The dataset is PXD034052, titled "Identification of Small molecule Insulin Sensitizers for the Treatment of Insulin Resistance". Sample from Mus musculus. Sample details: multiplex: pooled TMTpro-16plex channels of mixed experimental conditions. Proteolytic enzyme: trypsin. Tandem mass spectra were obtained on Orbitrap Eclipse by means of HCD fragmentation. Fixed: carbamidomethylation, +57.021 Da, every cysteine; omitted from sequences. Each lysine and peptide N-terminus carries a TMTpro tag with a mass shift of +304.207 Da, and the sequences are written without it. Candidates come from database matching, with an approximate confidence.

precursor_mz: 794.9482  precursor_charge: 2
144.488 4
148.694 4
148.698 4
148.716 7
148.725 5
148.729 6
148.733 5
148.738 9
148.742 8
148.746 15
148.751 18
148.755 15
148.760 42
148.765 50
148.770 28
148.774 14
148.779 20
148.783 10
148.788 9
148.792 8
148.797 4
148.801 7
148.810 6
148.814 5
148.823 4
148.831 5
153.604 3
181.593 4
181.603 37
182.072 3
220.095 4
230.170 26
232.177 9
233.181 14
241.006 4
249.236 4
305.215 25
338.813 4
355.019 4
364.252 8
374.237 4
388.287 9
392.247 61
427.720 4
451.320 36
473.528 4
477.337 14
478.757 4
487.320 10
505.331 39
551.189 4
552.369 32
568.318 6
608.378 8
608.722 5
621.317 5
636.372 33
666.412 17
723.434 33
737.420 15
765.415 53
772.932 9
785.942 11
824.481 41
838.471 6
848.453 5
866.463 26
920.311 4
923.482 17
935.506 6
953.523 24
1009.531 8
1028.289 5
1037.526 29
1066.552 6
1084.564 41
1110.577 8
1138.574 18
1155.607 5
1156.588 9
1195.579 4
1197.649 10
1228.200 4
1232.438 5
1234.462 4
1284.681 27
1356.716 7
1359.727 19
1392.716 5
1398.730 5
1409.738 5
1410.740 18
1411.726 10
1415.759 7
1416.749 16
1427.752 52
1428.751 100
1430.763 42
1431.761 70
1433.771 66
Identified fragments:
m/z 451.320: y1
m/z 552.369: y2
m/z 666.412: y3
m/z 723.434: y4
m/z 824.481: y5
m/z 953.523: y6
m/z 1084.564: y7
m/z 1197.649: y8
m/z 392.247: b1
m/z 505.331: b2
m/z 636.372: b3
m/z 765.415: b4
m/z 866.463: b5
m/z 923.482: b6
m/z 1037.526: b7
m/z 1138.574: b8
m/z 935.506: y6-18
m/z 1066.552: y7-18
m/z 487.320: b2-18
m/z 848.453: b5-18
m/z 364.252: a1
m/z 477.337: a2
m/z 608.378: a3
m/z 737.420: a4
m/z 838.471: a5
m/z 1009.531: a7
m/z 1110.577: a8
m/z 785.942: precursor-18^2+
m/z 305.215: intact tag
Putative peptide: SIMETGNTK
Conf.: very strong, 99%
Next best: n/a
PTMs: only the fixed ones | Mass error: +2.0 ppm | Share of listed intensity explained: 40% | Cleavages seen: 8 of 8 | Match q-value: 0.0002 | Termini: one end was not made by the enzyme